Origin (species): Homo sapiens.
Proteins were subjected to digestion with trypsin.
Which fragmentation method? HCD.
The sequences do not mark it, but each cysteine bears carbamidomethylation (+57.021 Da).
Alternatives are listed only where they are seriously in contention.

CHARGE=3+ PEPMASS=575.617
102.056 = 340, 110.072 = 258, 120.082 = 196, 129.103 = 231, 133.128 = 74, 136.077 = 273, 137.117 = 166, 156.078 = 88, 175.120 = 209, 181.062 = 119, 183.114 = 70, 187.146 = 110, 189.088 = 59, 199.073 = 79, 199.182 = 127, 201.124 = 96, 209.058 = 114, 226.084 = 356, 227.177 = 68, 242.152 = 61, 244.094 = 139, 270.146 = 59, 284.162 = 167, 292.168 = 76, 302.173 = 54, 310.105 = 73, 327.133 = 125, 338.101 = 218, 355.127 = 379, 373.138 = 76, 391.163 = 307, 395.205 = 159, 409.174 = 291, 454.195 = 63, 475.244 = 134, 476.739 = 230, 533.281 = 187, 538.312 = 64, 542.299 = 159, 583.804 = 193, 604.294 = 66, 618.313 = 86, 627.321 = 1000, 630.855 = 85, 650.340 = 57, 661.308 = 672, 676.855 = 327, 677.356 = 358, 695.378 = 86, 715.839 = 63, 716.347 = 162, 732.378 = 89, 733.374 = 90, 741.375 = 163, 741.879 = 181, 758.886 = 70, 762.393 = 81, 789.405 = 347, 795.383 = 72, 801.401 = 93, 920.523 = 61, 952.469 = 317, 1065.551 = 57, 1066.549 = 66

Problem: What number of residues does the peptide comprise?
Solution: Its length is 14 residues.

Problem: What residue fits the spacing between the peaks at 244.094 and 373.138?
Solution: Measured gap 129.044 versus residue mass 129.043: a match to glutamate (E).

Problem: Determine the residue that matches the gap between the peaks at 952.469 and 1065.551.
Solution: The spacing comes out at 113.082. That corresponds to leucine or isoleucine (L/I), residue mass 113.084.

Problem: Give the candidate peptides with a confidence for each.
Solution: ENEVSTLYKGEYHR (firm)

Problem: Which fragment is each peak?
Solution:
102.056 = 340 a1, 110.072 = 258 imm H, 120.082 = 196 ?, 129.103 = 231 ?, 133.128 = 74 ?, 136.077 = 273 imm Y, 137.117 = 166 ?, 156.078 = 88 ?, 175.120 = 209 y1, 181.062 = 119 ?, 183.114 = 70 ?, 187.146 = 110 ?, 189.088 = 59 ST internal, 199.073 = 79 ?, 199.182 = 127 ?, 201.124 = 96 ?, 209.058 = 114 ?, 226.084 = 356 b2-H2O, 227.177 = 68 ?, 242.152 = 61 ?, 244.094 = 139 b2, 270.146 = 59 ?, 284.162 = 167 STL-H2O internal, 292.168 = 76 YK internal, 302.173 = 54 STL internal, 310.105 = 73 ?, 327.133 = 125 ?, 338.101 = 218 ?, 355.127 = 379 b3-H2O, 373.138 = 76 b3, 391.163 = 307 ?, 395.205 = 159 y6++, 409.174 = 291 ?, 454.195 = 63 b4-H2O, 475.244 = 134 y3, 476.739 = 230 y7++, 533.281 = 187 y8++, 538.312 = 64 ?, 542.299 = 159 ?, 583.804 = 193 y9++, 604.294 = 66 ?, 618.313 = 86 y10-H2O++, 627.321 = 1000 y10++, 630.855 = 85 ?, 650.340 = 57 ?, 661.308 = 672 y5, 676.855 = 327 y11++, 677.356 = 358 y11++ 13C, 695.378 = 86 ?, 715.839 = 63 ?, 716.347 = 162 ?, 732.378 = 89 y12-H2O++, 733.374 = 90 ?, 741.375 = 163 y12++, 741.879 = 181 y12++ 13C, 758.886 = 70 ?, 762.393 = 81 ?, 789.405 = 347 y6, 795.383 = 72 ?, 801.401 = 93 ?, 920.523 = 61 ?, 952.469 = 317 y7, 1065.551 = 57 y8, 1066.549 = 66 y8 13C

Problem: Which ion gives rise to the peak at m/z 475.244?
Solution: That's y3 at m/z 475.244, in other words the last 3 residues (YHR), charge 1+.

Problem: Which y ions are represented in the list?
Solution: y1, y3, y5, y6, y7, y8, y9, y10, y11 and y12.

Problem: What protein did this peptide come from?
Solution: Mixed lineage kinase domain-like protein (MLKL, Q8NB16), residues 211 to 224.